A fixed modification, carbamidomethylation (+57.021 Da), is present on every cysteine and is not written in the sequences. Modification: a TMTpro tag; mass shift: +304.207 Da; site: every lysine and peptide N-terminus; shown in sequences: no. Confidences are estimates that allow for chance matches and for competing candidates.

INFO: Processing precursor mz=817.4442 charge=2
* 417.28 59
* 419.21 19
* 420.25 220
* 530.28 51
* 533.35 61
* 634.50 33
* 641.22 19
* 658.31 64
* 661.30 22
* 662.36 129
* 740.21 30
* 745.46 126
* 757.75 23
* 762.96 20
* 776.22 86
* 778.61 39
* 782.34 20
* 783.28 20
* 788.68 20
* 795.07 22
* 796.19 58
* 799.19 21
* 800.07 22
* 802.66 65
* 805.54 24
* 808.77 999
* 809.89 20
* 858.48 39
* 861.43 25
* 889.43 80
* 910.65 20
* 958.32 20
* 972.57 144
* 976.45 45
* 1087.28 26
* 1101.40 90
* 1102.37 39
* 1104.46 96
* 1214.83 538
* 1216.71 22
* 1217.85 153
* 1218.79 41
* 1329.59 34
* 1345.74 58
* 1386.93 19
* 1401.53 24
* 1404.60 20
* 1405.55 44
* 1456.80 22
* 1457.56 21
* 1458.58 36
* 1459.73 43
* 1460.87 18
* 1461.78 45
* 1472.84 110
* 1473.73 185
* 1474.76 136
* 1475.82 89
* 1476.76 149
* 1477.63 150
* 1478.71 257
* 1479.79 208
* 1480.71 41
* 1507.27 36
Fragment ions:
417.28,y3
530.28,y4
658.31,y5
745.46,y6
858.48,y7
972.57,y8
1101.40,y9
1214.83,y10
420.25,b1
533.35,b2
662.36,b3
776.22,b4
889.43,b5
976.45,b6
1104.46,b7
1217.85,b8
1345.74,b9
1459.73,b10
634.50,a3
861.43,a5
808.77,p-H2O++
1102.37,y9 isotope
1218.79,b8 isotope
1460.87,b10 isotope
Rank 1: DLENLSQIQNR
Match probability: 99%
Chemical formula: C62[13C]7H117N19[15N]2O24
Error: -1.1 ppm
Bond coverage: 10 of 10
Taxon: Homo sapiens
Stretches of unproven order: none

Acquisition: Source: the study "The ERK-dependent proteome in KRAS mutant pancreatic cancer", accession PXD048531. Origin (species): Homo sapiens. Sample details: material: cultured cells; health: pancreatic ductal adenocarcinoma (KRAS mutant); extract: total peptides (global proteome); multiplexed conditions: SCH772984 1 uM vs vehicle (DMSO), 1 h and 24 h; fraction: 15. Proteolysis: trypsin. Spectra were recorded on Orbitrap Fusion Lumos using CID fragmentation. Low-resolution MS/MS; allow 0.5 m/z on fragment masses.